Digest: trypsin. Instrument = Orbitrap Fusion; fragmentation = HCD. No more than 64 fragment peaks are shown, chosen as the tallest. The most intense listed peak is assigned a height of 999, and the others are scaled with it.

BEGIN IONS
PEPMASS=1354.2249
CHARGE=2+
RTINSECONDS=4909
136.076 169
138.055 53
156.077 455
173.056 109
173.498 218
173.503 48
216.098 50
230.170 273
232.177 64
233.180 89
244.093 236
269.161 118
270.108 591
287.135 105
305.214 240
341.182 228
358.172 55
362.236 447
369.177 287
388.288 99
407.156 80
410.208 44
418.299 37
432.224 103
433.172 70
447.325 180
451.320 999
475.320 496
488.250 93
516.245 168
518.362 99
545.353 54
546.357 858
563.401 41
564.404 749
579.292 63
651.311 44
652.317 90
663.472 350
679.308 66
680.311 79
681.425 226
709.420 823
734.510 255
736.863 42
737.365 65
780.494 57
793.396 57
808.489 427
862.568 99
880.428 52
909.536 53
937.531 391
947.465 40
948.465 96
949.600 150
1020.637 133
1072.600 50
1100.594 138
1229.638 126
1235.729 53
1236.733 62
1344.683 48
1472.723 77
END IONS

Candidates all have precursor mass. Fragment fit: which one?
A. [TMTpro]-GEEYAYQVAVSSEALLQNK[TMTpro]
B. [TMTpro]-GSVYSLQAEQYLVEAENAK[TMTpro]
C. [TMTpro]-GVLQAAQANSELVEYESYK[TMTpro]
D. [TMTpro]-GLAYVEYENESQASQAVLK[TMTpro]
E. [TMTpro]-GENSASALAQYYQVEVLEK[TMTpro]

D

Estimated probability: 0.99
Annotated peaks:
136.076: Y immonium
216.098: internal SQ
244.093: internal EN
287.135: internal SQA
305.214: whole tag
358.172: internal ASQA
362.236: b(1)
407.156: internal YEN
447.325: a(2)
451.320: y(1)
475.320: b(2)
518.362: a(3)
546.357: b(3)
564.404: y(2)
663.472: y(3)
681.425: a(4)
709.420: b(4)
734.510: y(4)
780.494: a(5)
808.489: b(5)
862.568: y(5)
909.536: a(6)
937.531: b(6)
949.600: y(6)
1020.637: y(7)
1072.600: a(7)
1100.594: b(7)
1229.638: b(8)
1235.729: y(9)
1236.733: y(9) M+1
1472.723: b(10)